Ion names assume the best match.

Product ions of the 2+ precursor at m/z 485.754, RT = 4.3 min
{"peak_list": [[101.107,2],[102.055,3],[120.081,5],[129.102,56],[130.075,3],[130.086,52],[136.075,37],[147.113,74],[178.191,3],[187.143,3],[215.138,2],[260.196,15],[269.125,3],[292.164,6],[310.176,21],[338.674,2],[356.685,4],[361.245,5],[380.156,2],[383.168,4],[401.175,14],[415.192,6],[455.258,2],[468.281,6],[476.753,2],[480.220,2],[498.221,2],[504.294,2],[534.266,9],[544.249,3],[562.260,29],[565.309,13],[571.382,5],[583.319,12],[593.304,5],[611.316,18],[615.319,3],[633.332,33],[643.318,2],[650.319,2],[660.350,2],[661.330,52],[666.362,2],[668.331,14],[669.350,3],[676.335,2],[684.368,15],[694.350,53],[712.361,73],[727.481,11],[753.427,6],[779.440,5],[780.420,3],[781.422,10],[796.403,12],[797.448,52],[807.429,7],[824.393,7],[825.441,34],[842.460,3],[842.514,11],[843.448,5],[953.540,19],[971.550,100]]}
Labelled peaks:
147.11 y1 +K
310.18 y2 +Y
415.19 b3 +ERE
562.26 b4 +F
661.33 b5 +V
824.39 b6 +Y
129.10 y1-H2O
130.09 y1-NH3
292.16 y2-H2O
668.33 y5-NH3
269.13 b2-NH3
544.25 b4-H2O
643.32 b5-H2O
102.06 a1
534.27 a4
633.33 a5
796.40 a6
101.11 imm(K)
120.08 imm(F)
136.08 imm(Y)
Putative peptide: EREFVYK, 90%
Modified residues: none | Chemical formula: C45H67N11O13 | Monoisotopic mass: 969.4920 Da | Matched intensity: 44% | Backbone bonds with an ion: 4 of 6 | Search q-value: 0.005 | Order not fixed by the main ion series: E1-E3
Further peaks fit a co-eluting peptide: EDRPITIK (2+), giving y2 260.20, y3 361.25, b3 401.18, y5 571.38, b5 611.32, b6 712.36, y6 727.48, b7 825.44, y7 842.51

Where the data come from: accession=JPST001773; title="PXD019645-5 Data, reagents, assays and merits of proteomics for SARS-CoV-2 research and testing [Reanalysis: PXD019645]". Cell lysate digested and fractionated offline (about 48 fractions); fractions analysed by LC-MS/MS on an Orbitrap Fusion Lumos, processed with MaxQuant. Peptides were generated by digestion with trypsin. Instrument for these spectra: Orbitrap Fusion Lumos.